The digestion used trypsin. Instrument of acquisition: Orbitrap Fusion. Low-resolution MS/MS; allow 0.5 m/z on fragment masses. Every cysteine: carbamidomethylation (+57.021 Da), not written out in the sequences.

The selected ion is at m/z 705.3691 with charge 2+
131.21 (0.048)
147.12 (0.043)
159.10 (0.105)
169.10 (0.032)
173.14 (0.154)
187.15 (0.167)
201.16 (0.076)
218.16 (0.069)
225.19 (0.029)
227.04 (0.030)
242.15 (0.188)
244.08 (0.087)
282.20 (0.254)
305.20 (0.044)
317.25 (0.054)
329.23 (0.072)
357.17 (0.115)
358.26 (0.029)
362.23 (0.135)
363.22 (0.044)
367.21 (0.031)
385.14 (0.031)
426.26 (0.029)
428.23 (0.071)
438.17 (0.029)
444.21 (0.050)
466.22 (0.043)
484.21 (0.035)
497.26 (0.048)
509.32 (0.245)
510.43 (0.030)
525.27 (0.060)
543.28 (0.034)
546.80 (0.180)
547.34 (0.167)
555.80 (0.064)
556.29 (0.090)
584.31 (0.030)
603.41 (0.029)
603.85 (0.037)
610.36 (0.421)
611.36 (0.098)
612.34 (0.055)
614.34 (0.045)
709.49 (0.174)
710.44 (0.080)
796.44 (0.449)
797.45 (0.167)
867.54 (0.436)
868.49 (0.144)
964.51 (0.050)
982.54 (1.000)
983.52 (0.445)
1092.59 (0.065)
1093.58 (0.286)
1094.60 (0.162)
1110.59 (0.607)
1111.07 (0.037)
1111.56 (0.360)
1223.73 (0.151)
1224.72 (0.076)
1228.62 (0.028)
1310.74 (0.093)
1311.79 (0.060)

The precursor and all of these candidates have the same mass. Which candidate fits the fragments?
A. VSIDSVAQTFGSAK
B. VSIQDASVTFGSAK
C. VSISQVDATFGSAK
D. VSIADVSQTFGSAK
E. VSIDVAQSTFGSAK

Pick B, VSIQDASVTFGSAK. b and y ions that find a matching peak: 12 for A, 19 for B, 14 for C, 12 for D and 12 for E.

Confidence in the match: 99%
Peak labels: 147.12 (y1); 159.10 (a2); 169.10 (b2-18); 187.15 (b2); 201.16 (y2-17); 218.16 (y2); 282.20 (b3-18); 305.20 (y3); 362.23 (y4); 363.22 (y4 iso1); 428.23 (b4); 509.32 (y5); 510.43 (y5 iso1); 525.27 (b5-18); 543.28 (b5); 546.80 (y11-18^2+); 555.80 (y11^2+); 610.36 (y6); 611.36 (y6 iso1); 614.34 (b6); 709.49 (y7); 710.44 (y7 iso1); 796.44 (y8); 797.45 (y8 iso1); 867.54 (y9); 868.49 (y9 iso1); 964.51 (y10-18); 982.54 (y10); 983.52 (y10 iso1); 1092.59 (y11-18); 1093.58 (y11-17); 1094.60 (y11-17 iso1); 1110.59 (y11); 1223.73 (y12); 1224.72 (y12 iso1); 1310.74 (y13); 1311.79 (y13 iso1)